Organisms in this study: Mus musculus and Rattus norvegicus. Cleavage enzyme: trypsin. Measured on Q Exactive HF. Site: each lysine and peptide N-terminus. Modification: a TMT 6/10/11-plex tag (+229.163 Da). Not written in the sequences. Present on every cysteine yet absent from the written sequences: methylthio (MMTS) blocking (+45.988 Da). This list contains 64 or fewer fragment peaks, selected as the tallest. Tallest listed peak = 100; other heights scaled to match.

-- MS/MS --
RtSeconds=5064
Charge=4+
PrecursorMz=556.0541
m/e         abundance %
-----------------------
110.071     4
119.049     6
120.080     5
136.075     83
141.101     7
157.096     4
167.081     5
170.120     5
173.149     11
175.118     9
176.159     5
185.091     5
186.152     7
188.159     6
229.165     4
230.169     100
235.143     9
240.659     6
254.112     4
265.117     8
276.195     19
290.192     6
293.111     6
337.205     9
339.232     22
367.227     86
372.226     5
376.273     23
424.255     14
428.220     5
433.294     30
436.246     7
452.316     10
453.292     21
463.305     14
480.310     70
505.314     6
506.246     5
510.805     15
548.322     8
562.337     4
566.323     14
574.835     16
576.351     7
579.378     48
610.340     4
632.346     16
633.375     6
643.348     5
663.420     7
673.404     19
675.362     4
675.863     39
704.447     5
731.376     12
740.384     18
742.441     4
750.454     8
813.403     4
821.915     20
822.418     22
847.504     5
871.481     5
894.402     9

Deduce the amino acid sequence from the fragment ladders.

The precursor at m/z 556.0541, charge 4+, has a neutral mass of 2220.187 Da.

y series read C-terminus first; origin at water plus a proton (19.018):
y1 376.273: +357.255 = K(+229.16)
y2 433.294: +57.021 = G
y3 548.322: +115.028 = D
Remainder from the last y ion to MH+: 1672.87 = residues left unassigned

b ions, from the N-terminus, starting at a proton (1.007):
b1 367.227: +366.220 = H with the terminal +229.16
b2 480.310: +113.083 = L/I
b3 579.378: +99.068 = V
b4 742.441: +163.063 = Y
b5 871.481: +129.040 = E

Between the cleavages of b 871.481 and y 548.322, by the precursor mass: 802.40 = residues left unassigned

These steps get as far as HLVYE<gap 802.40>DGK, leaving the gaps open. Mass does not tell L from I, so L stands for either.

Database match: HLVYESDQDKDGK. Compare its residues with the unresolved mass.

802.40 = SDQDK(tmt) (calculated 802.402)
Whole peptide: calculated 2220.199 Da, measured 2220.187.

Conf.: 0.99
Peak identities: tag ion = 230.17; b1 = 367.23; imm. Y = 136.08; b2 = 480.31; b3 = 579.38; y8++ = 675.86; y2 = 433.29; y1 = 376.27; y10++ 13C = 822.42; a1 = 339.23; y4++ = 453.29; y10++ = 821.92; y9++ = 740.38; y6++ = 574.84; y7++ = 632.35; y5++ = 510.81; y6-NH3++ = 566.32; y9-H2O++ = 731.38; a2 = 452.32; YE-CO internal = 265.12; y3 = 548.32; b5++ = 436.25; YE internal = 293.11; b2++ = 240.66; b3++ = 290.19; b5 = 871.48; b4 = 742.44; imm. H = 110.07; y10-NH3++ = 813.40